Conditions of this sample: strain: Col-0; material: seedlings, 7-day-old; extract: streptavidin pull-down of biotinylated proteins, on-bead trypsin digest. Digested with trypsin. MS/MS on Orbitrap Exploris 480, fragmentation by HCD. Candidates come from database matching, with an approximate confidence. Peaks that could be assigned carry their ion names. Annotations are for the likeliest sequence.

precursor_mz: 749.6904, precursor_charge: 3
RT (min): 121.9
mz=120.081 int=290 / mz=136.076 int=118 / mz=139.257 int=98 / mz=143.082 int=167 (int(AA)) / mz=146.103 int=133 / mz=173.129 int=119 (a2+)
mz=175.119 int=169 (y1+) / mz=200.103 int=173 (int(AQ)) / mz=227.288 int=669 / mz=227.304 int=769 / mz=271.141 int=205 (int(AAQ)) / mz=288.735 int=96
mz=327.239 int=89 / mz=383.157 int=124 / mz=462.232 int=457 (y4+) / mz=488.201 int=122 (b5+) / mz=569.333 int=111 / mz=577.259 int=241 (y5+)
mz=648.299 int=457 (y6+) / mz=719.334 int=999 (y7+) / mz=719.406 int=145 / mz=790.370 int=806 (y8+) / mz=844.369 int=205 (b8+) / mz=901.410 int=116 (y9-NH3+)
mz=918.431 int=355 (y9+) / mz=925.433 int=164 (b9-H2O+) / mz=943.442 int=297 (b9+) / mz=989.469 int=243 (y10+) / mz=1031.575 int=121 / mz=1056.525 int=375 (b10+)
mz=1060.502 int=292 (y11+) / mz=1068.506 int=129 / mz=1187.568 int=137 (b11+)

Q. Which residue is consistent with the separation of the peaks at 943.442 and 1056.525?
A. The separation is 113.083, consistent with leucine or isoleucine (L/I) at residue mass 113.084.

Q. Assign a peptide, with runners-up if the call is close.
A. ISDGDLQDVLMAAQAAADSAER
Probability: 0.99
Alternatives: none close

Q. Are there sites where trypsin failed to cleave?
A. No missed sites.

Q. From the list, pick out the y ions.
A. y1, y4, y5, y6, y7, y8, y9, y10 and y11.